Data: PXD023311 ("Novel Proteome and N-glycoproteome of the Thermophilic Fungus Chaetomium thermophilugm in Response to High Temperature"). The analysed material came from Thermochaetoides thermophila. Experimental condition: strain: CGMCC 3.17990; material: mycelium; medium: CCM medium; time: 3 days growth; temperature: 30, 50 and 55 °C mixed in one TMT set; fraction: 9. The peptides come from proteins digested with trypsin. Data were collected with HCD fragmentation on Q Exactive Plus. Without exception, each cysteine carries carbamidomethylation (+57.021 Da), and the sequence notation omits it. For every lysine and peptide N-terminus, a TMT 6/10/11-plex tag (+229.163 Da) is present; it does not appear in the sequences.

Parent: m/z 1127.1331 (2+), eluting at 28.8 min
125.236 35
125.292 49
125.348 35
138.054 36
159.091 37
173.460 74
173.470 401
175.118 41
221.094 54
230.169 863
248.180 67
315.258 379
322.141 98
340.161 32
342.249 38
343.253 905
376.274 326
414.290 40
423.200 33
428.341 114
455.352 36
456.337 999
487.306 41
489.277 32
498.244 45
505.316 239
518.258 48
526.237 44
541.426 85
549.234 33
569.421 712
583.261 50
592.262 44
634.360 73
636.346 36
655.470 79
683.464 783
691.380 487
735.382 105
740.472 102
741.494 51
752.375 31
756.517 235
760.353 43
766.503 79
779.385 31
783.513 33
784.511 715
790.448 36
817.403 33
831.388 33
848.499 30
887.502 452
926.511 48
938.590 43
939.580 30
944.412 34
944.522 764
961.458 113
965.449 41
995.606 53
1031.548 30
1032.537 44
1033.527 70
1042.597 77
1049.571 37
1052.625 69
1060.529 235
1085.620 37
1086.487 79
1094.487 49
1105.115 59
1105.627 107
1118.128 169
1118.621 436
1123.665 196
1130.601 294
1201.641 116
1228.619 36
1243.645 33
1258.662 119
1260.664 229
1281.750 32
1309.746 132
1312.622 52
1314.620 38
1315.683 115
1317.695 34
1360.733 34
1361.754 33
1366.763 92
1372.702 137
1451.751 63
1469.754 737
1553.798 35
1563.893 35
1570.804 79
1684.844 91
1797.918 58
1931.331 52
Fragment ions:
imm(W) 159.091
intact tag 230.169
a1 315.258
int PGGGA 340.161
b1 343.253
y1 376.274
a2 428.341
b2 456.337
y2-H2O 487.306
y2 505.316
int PGGGAW 526.237
a3 541.426
b3 569.421
y3 634.360
a4 655.470
b4 683.464
y4 691.380
y13²⁺ 735.382
a5 756.517
b5-H2O 766.503
b5 784.511
y5 790.448
y6 887.502
y7-H2O 926.511
b7 938.590
y7 944.522
b8 995.606
b9 1052.625
precursor-H2O²⁺ 1118.128
precursor-NH3²⁺ 1118.621
b10 1123.665
y8 1130.601
y9 1201.641
y10 1258.662
a11 1281.750
b11 1309.746
y11 1315.683
b12 1366.763
y12 1372.702
y13-H2O 1451.751
y13 1469.754
y14 1570.804
y15 1684.844
y16 1797.918
Assignment: IIINTPGGGAWGPVGEEK (99%)
Modifications: only the fixed ones
Chemical formula: C97[13C]8H167N23[15N]2O29
Mass error: -2.4 ppm
Matched intensity: 78%
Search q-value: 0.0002